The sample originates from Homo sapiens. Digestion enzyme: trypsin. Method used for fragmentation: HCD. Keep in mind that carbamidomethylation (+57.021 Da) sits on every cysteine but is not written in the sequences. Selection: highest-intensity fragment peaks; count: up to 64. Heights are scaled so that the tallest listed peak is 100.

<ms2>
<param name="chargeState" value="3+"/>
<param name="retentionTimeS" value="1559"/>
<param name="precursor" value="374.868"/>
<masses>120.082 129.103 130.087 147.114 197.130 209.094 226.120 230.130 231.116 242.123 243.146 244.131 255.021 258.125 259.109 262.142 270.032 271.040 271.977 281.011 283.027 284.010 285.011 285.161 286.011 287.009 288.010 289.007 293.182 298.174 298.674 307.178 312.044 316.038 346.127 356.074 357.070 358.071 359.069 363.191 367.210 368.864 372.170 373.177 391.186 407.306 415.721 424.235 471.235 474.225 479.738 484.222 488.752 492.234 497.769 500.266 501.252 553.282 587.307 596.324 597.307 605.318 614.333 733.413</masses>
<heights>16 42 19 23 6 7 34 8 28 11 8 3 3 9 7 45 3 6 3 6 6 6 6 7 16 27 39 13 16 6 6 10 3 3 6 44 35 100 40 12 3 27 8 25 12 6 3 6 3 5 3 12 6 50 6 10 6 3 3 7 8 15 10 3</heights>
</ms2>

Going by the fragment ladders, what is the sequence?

The 3+ precursor ion, m/z 374.868, has neutral mass 1121.582 Da.

Series: y; read from: C-terminus; start: water plus a proton (19.018):
y1 147.114: +128.096 = K
y2 262.142: +115.028 = D
y3 391.186: +129.044 = E
y4 492.234: +101.048 = T
y5 605.318: +113.084 = L/I
y6 733.413: +128.095 = K
Last y ion to MH+: 389.18 = a gap of unknown composition

Partial sequence: <gap 389.18>KLTEDK. L is written for L/I.

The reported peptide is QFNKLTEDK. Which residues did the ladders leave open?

389.18 = QFN (calculated 389.170)
Calculated mass 1121.572 Da; observed 1121.582 Da.

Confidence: 0.99
Assigned peaks:
147.114	y1
262.142	y2
391.186	y3
492.234	y4
605.318	y5
733.413	y6
367.210	y6²⁺
424.235	y7²⁺
497.769	y8²⁺
129.103	y1-H2O
130.087	y1-NH3
244.131	y2-H2O
373.177	y3-H2O
474.225	y4-H2O
587.307	y5-H2O
415.721	y7-NH3²⁺
258.125	b2-H2O
259.109	b2-NH3
372.170	b3-H2O
500.266	b4-H2O
501.252	b4-NH3
614.333	b5-NH3
307.178	b5-H2O²⁺
479.738	b8-H2O²⁺
368.864	prec-H2O³⁺
346.127	internal TED
120.082	immonium F